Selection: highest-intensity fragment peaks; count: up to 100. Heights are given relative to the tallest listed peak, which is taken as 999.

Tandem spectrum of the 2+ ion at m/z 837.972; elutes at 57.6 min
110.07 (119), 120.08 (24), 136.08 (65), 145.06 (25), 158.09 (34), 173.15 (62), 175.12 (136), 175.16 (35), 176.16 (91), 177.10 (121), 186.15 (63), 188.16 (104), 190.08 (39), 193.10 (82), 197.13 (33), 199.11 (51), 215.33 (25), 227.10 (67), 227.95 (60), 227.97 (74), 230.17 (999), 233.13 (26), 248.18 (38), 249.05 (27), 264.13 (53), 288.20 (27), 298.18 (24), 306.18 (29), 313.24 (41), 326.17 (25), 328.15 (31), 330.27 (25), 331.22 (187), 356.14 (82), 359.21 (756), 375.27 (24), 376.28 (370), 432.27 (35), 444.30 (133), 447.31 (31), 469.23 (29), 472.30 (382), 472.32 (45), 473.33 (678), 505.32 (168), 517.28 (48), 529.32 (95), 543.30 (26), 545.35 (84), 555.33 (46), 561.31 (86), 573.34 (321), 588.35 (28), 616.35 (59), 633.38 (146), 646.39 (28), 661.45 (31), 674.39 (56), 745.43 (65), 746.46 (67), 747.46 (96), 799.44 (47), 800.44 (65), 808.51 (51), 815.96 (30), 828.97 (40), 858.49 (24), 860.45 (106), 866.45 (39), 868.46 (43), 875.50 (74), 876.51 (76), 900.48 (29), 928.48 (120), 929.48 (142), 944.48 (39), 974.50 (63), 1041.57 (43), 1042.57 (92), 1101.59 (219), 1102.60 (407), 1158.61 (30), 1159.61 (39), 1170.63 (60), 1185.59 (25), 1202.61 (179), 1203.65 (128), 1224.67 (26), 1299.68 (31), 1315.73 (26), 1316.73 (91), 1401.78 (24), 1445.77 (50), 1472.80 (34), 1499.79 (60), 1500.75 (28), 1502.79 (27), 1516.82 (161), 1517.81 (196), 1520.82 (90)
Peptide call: (tmt)-ETTLADNLDPK(tmt) - 95%
Chemical formula: C67[13C]8H125N15[15N]2O25 | Share of listed intensity explained: 39% | Bonds covered: 9 of 10 | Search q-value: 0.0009 | Precursor neutral mass: 1673.929 Da | Order not fixed by the main ion series: none
Labelled peaks:
y1	376.28
y2	473.33
y3	588.35
y10	1316.73
b1	359.21
b3	561.31
b4	674.39
b5	745.43
b6	860.45
b7	974.50
b9	1202.61
b3-H2O	543.30
b9-NH3	1185.59
a1	331.22
a2	432.27
a4	646.39
precursor-H2O++	828.97
internal LDP	326.17
cleaved tag	230.17
Likely interfering peptide: (tmt)-EITPEELQEK(tmt), charge 2, m/z 837.47; its peaks: b2 472.30, y2 505.32, b3 573.34, y3 633.38, y4 746.46, b5 799.44, y5 875.50, b6 928.48, b7 1041.57, y7 1101.59, y9 1315.73

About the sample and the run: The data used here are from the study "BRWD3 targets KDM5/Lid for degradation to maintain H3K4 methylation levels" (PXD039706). Taxonomy: Drosophila melanogaster. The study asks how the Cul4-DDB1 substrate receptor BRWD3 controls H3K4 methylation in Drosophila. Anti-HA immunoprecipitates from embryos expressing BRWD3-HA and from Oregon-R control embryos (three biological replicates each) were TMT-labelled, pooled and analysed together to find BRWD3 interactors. The sample: material: embryos; time: 18-24 h after egg laying; extract: anti-HA immunoprecipitation; mixed conditions: BRWD3-HA IP and Oregon-R control IP, 3 replicates each. Protease: trypsin. Fragmentation was carried out by HCD, with Orbitrap Fusion as the instrument.